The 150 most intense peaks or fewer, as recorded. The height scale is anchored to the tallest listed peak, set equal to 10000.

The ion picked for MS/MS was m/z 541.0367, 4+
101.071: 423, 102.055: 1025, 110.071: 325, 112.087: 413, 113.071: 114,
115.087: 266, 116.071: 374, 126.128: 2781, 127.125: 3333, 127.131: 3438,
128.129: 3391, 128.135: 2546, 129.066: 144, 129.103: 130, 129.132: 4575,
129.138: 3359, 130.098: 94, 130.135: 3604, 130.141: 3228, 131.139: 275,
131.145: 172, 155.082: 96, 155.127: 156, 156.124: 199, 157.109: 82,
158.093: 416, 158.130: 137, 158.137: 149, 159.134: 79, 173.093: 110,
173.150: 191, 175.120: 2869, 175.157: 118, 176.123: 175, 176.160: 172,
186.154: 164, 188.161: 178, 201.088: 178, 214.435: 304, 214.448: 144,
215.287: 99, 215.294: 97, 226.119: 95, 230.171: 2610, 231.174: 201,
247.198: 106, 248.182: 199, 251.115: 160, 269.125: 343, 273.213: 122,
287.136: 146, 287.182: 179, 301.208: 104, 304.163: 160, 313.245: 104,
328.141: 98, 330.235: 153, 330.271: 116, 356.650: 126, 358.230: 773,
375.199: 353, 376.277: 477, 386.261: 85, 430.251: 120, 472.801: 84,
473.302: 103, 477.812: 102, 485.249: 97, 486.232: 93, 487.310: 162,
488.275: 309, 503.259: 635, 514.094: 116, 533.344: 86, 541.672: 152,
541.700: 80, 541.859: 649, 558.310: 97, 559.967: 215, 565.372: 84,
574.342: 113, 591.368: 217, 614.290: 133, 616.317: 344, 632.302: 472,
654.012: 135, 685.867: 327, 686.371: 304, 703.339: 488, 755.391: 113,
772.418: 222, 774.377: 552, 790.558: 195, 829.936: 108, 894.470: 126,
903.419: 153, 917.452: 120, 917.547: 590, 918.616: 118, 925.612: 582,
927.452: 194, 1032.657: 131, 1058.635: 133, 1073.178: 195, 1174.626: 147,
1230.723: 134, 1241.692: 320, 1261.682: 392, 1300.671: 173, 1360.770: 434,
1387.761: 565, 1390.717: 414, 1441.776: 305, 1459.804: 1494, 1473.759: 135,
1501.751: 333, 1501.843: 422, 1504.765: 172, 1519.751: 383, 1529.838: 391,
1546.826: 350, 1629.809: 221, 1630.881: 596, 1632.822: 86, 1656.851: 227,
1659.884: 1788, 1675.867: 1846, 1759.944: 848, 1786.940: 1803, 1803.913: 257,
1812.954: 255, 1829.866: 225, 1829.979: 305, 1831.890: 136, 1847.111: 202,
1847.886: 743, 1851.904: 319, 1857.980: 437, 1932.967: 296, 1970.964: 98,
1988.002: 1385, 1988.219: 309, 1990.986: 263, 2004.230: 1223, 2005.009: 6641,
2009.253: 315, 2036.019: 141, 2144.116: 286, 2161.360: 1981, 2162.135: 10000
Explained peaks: y1 +R = 175.120 | y2 +E = 304.163 | y3 +A = 375.199 | y4 +Q = 503.259 | y5 +E = 632.302 | y6 +A = 703.339 | y7 +A = 774.377 | y8 +E = 903.419 | y13 = 1803.913 | b1 +[+229.1629]-Q = 358.230 | b3 +EE = 616.317 | b4 +R = 772.418 | b7 +EK[+229.1629]E = 1387.761 | b9 +AA = 1529.838 | b10 2+ +E = 829.936 | b11 +Q = 1786.940 | b12 +A = 1857.980 | y1-H2O = 157.109 | y1-NH3 = 158.093 | y2-NH3 = 287.136 | y4-H2O = 485.249 | y4-NH3 = 486.232 | y5-H2O = 614.290 | y12-H2O = 1656.851 | b4-NH3 = 755.391 | b6-NH3 = 1241.692 | b7-NH3 2+ = 685.867 | b8-NH3 = 1441.776 | a1 = 330.235 | a9 = 1501.843 | a12 = 1829.979 | imm. Q = 101.071 | imm. E = 102.055 | imm. R-NH3 = 112.087 | cleaved tag = 230.171 | reporter ion = 126.128 | reporter ion = 127.125 | reporter ion = 127.131 | reporter ion = 128.129 | reporter ion = 128.135 | reporter ion = 129.132 | reporter ion = 129.138 | reporter ion = 130.135 | reporter ion = 130.141 | reporter ion = 131.139 | reporter ion = 131.145 | y1 isotope = 176.123 | cleaved tag isotope = 231.174 | b7-NH3 2+ isotope = 686.371
Proposed sequence: [+229.1629]-QEEREK[+229.1629]EAAEQAER
Probability: 0.99
Matched intensity: 52%
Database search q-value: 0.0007
From protein: SWI/SNF-related matrix-associated actin-dependent regulator of chromatin subfamily E member 1 (SMARCE1, Q969G3)
Location: 300-313

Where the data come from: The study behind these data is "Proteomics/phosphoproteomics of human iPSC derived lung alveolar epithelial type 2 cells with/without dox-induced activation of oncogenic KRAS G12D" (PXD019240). Derived from Homo sapiens. Proteolytic enzyme: trypsin. Spectra were acquired on Q Exactive HF-X. These are deconvoluted peaks, so an ion of higher charge, the precursor included, can appear at its 1+ m/z.